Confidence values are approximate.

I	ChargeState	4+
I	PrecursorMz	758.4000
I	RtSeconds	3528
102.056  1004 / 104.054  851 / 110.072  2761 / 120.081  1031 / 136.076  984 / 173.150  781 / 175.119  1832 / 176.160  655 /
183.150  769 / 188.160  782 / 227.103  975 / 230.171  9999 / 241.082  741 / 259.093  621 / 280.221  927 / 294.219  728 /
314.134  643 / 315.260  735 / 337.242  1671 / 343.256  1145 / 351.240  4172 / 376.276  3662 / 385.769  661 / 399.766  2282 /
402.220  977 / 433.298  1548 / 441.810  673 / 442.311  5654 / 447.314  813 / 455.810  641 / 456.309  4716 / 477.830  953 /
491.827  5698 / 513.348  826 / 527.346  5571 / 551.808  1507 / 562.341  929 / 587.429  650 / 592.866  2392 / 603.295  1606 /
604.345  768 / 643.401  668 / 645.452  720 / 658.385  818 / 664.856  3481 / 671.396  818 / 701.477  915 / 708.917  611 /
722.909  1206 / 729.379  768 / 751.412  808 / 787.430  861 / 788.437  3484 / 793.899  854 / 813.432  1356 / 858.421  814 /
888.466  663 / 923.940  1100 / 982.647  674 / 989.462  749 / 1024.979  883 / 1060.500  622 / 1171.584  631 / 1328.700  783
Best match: (tmt)-K(tmt)NPLAAMMEEEPESARPEEGK(tmt) 0.90
PTMs: a TMT 6/10/11-plex tag on the N-terminus, a TMT 6/10/11-plex tag on K1 and a TMT 6/10/11-plex tag on K21
Formula: C121[13C]12H219N30[15N]3O42S2
Calculated monoisotopic mass: 3029.5770 Da
Error: -2.0 ppm
Intensity explained: 66%
Bonds covered: 16 of 20
Interpreted peaks:
102.056	immonium E
104.054	immonium M
227.103	internal EP
230.171	tag ion
241.082	internal EE-H2O
259.093	internal EE
294.219	b1++
314.134	internal PES
351.240	b2++
376.276	y1+
399.766	b3++
433.298	y2+
456.309	b4++
491.827	b5++
527.346	b6++
551.808	y8++
562.341	y3+
587.429	b1+
592.866	b7++
658.385	b8++
664.856	y10++
701.477	b2+
722.909	b9++
729.379	y11++
787.430	b10++
788.437	y5+
793.899	y12++
858.421	y13++
923.940	y14++
982.647	b5+
989.462	y15++
1024.979	y16++
1060.500	y17++
1328.700	y10+

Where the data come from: The sample derives from Mus musculus. Conditions of this sample: material: skeletal muscle. Protease used: trypsin. Source instrument: Q Exactive HF.